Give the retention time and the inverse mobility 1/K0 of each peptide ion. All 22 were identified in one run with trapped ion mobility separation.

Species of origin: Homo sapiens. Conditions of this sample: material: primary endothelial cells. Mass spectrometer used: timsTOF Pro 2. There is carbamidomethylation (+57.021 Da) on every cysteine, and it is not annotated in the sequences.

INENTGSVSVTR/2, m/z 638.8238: 11.5 min, 1/K0 0.906
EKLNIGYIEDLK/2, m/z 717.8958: 37.1 min, 1/K0 1.027
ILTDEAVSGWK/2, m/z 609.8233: 29.8 min, 1/K0 0.901
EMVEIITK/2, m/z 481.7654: 25.2 min, 1/K0 0.806
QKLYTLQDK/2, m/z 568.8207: 12.7 min, 1/K0 0.867
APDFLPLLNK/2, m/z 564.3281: 52.3 min, 1/K0 0.867
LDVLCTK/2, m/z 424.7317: 19.3 min, 1/K0 0.764
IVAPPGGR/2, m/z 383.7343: 10.0 min, 1/K0 0.719
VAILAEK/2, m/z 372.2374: 16.8 min, 1/K0 0.711
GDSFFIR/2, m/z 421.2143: 29.1 min, 1/K0 0.759
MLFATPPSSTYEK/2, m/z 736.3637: 32.8 min, 1/K0 0.989
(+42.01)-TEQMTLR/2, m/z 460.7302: 20.4 min, 1/K0 0.798
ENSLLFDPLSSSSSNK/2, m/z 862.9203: 46.4 min, 1/K0 1.065
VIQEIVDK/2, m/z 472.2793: 16.3 min, 1/K0 0.797
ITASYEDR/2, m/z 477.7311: 9.0 min, 1/K0 0.804
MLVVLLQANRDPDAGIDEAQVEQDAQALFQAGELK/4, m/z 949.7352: 60.9 min, 1/K0 1.034
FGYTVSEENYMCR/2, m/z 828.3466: 28.7 min, 1/K0 1.038
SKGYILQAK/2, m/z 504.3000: 11.9 min, 1/K0 0.866
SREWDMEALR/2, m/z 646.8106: 24.7 min, 1/K0 0.937
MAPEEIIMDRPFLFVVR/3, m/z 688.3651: 60.1 min, 1/K0 0.909
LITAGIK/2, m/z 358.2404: 16.9 min, 1/K0 0.732
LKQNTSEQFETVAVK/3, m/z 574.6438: 18.4 min, 1/K0 0.799